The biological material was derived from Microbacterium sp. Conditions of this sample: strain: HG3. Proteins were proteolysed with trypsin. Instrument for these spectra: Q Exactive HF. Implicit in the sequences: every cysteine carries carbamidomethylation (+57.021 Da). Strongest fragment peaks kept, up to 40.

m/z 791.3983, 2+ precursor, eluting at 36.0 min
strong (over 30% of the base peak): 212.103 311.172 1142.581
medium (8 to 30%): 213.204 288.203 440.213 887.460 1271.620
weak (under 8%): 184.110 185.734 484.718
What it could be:
1. PNVEPSAPASAASDLR (90%)
Modified residues: none | Cleavages seen: 5 of 15
Annotated peaks: y2+ = 288.203 | y9+ = 887.460 | y12+ = 1142.581 | y13+ = 1271.620 | b2+ = 212.103 | b3+ = 311.172 | b4+ = 440.213 | a2+ = 184.110